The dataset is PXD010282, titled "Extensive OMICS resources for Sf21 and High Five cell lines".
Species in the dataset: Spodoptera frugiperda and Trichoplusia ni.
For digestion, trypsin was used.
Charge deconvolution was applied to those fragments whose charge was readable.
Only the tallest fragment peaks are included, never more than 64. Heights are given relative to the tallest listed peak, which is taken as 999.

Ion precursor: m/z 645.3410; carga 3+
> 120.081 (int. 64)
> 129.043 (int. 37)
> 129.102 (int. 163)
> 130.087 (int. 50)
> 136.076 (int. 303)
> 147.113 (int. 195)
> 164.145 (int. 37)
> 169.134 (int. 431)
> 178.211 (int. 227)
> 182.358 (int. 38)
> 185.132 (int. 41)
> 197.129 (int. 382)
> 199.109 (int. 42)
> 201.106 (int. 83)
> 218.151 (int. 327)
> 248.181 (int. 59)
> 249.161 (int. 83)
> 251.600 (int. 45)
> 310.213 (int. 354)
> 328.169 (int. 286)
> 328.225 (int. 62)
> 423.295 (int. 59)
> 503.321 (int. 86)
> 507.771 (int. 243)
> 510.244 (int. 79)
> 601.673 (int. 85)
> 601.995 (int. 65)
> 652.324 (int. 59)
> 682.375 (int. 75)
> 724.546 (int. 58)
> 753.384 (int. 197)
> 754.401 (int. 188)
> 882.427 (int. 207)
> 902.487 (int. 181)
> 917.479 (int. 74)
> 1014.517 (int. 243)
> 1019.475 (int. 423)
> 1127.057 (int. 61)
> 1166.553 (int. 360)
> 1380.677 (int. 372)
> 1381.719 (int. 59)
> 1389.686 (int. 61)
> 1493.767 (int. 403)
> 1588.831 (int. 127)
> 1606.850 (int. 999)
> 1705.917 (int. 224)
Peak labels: 147.113 y1+ +K; 218.151 y2+ +A; 652.324 y6+; 753.384 y7+ +T; 882.427 y8+ +E; 1019.475 y9+ +H; 510.244 y9++; 1166.553 y10+ +F; 1380.677 y12+ +TI; 1493.767 y13+ +L; 1606.850 y14+ +L; 1705.917 y15+ +V; 328.169 b3+ +MPV; 129.102 y1-H2O+; 130.087 y1-NH3+; 1588.831 y14-H2O+; 201.106 a2+; 169.134 internal-PV-CO; 197.129 internal-PV; 310.213 internal-PVL; 328.225 internal-LLT; 423.295 internal-PVLL; 120.081 F immonium; 136.076 Y immonium
Peptide candidates:
1) MPVLLTIFHETGDYVAK: 99%
Calculated mass: 1933.0019 Da
Mass error: -0.4 ppm
Intensity explained: 75%
Neutral mass: 1933.001 Da
Residues the ladder does not order: M1-P2, T6-I7, G12-V15